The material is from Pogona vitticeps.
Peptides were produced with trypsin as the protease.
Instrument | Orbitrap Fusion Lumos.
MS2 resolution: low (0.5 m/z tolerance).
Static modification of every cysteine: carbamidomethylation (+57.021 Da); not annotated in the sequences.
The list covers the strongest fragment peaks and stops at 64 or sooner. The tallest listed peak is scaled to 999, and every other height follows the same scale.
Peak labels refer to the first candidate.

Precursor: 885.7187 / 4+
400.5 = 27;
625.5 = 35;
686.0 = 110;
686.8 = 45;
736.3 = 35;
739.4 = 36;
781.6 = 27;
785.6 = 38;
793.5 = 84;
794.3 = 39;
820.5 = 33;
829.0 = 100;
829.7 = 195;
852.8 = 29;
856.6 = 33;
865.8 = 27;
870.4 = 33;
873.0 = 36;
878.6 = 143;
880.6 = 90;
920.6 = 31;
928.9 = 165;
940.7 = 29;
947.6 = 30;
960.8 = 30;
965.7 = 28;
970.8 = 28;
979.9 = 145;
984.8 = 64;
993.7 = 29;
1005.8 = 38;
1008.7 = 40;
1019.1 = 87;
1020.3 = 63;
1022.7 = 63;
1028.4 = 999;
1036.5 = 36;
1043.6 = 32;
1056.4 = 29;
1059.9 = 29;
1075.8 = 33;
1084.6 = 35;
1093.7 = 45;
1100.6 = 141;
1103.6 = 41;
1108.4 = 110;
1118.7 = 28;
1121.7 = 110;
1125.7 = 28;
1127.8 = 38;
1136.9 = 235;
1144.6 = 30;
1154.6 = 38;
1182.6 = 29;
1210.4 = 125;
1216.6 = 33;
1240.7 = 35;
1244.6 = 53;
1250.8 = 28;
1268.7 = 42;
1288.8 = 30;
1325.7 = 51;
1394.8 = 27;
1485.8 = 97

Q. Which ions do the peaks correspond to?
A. 1043.6 y9, 793.5 y14++, 829.0 y15++, 878.6 y16++, 928.9 y17++, 979.9 y18++, 1028.4 y19++, 686.0 y19+++, 1108.4 y20++, 1136.9 y21++, 1210.4 y22++, 1100.6 y31+++, 965.7 b9, 1022.7 b10, 1121.7 b11, 1268.7 b12, 1325.7 b13, 1485.8 b14, 1084.6 b21++, 1125.7 y10-NH3, 1019.1 y19-H2O++, 947.6 b9-H2O, 1103.6 b11-H2O, 1093.7 a11

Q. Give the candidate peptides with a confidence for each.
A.
1. LKPPFPADVGVFGCPTTVANVETVAVAPTICRR, probability 99%

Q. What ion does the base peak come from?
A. Ion y19++ is the peak at m/z 1028.4: the last 19 residues (PTTVANVETVAVAPTICRR), charge 2+.

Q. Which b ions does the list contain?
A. b9, b10, b11, b12, b13, b14 and b21.

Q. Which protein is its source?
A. NADH dehydrogenase [ubiquinone] flavoprotein 1, mitochondrial (NDUFV1, A0A6J0TPK3), residues 229 to 261.